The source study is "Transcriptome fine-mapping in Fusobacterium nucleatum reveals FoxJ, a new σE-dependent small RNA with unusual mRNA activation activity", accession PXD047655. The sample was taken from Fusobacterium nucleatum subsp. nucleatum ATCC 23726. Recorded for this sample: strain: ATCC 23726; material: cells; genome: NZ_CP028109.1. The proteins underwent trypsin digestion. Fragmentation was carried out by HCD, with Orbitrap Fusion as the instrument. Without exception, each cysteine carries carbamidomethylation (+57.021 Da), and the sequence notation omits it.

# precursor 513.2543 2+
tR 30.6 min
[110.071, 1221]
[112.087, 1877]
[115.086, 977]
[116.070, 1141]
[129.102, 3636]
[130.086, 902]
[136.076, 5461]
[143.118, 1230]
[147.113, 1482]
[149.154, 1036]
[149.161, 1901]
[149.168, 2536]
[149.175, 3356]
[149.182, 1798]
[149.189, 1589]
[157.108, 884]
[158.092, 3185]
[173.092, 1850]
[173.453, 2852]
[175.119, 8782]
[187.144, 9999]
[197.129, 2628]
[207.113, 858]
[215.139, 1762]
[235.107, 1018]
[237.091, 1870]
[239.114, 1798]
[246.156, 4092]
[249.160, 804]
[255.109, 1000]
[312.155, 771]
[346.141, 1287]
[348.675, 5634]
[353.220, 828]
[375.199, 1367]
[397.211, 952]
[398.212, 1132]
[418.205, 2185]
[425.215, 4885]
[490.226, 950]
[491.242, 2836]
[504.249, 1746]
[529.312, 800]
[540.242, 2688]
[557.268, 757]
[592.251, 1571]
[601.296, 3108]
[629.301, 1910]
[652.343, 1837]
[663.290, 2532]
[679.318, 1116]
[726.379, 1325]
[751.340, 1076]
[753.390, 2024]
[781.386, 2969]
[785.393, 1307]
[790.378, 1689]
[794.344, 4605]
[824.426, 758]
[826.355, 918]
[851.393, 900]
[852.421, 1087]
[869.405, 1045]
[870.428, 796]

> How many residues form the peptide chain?
Peptide length = 8 residues.

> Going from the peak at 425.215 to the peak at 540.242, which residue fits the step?
gap=115.027; residue=aspartate (D); residue mass=115.027

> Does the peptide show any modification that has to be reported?
None.

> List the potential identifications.
TLDRDYSR
P(correct): 99%
Other candidates: none found

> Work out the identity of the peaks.
a2 187.14, y1 175.12, y5^2+ 348.68, Y immonium 136.08, y3 425.22, y6-NH3 794.34, y1-NH3 158.09, b5 601.30, y4 540.24, b2-H2O 197.13, R-NH3 immonium 112.09, b2 215.14, parent-H2O^2+ 504.25, y5-NH3 679.32, b7 851.39, y1-H2O 157.11, b3-H2O 312.16

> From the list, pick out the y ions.
y1, y3, y4 and y5.

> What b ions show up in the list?
b2, b5 and b7.

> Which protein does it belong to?
TonB-dependent receptor (HMPREF0397_1561, D5REC6), residues 304 to 311.

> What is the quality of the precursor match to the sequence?
The calculated value is m/z 513.2542, and the resulting error is +0.3 ppm.